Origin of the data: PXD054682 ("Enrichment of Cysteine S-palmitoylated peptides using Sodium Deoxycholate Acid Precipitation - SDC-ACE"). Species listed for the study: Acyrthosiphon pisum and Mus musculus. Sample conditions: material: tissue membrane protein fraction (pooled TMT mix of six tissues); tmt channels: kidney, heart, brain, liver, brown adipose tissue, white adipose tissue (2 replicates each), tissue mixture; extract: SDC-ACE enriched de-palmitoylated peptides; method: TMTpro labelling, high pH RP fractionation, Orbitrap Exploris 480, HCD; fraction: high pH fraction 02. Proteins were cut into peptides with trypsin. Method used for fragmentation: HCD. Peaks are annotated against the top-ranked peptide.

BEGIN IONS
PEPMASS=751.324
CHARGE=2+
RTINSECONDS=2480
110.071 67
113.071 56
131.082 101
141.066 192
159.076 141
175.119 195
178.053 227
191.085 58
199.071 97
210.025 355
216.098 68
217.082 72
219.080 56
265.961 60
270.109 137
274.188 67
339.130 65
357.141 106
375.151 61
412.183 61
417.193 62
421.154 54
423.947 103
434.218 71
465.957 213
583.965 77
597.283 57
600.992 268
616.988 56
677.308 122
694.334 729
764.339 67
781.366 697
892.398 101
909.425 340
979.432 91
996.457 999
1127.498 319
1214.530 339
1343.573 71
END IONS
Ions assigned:
| m/z | ion |
|---|---|
| 175.119 | y1 |
| 274.188 | y2 |
| 434.218 | y3 |
| 597.283 | y4 |
| 694.334 | y5 |
| 781.366 | y6 |
| 909.425 | y7 |
| 996.457 | y8 |
| 1127.498 | y9 |
| 1214.530 | y10 |
| 1343.573 | y11 |
| 159.076 | b2 |
| 375.151 | b4 |
| 417.193 | y3-17 |
| 677.308 | y5-17 |
| 764.339 | y6-17 |
| 892.398 | y7-17 |
| 979.432 | y8-17 |
| 141.066 | b2-18 |
| 270.109 | b3-18 |
| 357.141 | b4-18 |
| 131.082 | a2 |
| 191.085 | int. SM-28 |
| 199.071 | int. ES-18 |
| 216.098 | int. SQ |
| 217.082 | int. ES |
| 219.080 | int. SM |
| 421.154 | int. PYC(cam) |
ID: GTESMSQSPYC(cam)VR
Conf.: 99%
Alternatives: none in contention
Chemical formula: C60H96N18O23S2; Backbone bonds with an ion: 11 of 12; Order not fixed by the main ion series: G1-T2